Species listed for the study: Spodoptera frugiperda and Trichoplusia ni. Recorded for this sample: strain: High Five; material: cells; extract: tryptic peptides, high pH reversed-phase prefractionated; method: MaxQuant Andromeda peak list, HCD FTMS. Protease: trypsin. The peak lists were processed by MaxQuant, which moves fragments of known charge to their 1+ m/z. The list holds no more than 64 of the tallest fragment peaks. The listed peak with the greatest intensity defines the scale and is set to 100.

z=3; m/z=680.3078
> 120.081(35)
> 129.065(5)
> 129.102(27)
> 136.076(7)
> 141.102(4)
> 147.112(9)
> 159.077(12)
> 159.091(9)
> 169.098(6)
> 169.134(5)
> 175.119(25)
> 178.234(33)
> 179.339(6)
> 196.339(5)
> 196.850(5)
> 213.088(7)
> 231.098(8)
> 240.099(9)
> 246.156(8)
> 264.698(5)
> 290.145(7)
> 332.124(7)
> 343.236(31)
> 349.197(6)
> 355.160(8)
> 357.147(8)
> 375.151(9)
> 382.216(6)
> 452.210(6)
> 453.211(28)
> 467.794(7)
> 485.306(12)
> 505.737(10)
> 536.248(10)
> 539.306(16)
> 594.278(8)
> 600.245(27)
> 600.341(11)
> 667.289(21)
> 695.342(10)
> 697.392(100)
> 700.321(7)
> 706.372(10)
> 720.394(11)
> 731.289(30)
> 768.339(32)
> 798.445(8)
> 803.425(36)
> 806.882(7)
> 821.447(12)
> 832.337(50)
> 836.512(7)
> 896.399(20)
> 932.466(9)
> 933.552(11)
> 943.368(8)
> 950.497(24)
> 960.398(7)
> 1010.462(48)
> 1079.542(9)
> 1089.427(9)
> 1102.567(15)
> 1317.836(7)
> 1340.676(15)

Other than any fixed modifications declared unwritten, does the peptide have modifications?
Yes. Reportable: oxidation on M13.

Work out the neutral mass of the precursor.
The value is 2037.902 Da, the product of (m/z − 1.00728) and 3.

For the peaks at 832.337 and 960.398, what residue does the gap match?
The interval measures 128.061 and matches glutamine (Q), residue mass 128.059.

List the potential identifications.
KYLDSLTEEQTMM(ox)YDR
Certainty: 0.98

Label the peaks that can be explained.
Y immonium 136.076, y1 175.119, y2 290.145, y5-H2O^2 357.147, y3 453.211, y4-CH4SO 536.248, y4 600.245, y5-CH4SO 667.289, b6 720.394, y5 731.289, y6-CH4SO 768.339, b7-H2O 803.425, b7 821.447, y6 832.337, y7-CH4SO 896.399, b8-H2O 932.466, y7-NH3 943.368, b8 950.497, y7 960.398, b9 1079.542, y8 1089.427

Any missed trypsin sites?
After K1; 1 in total.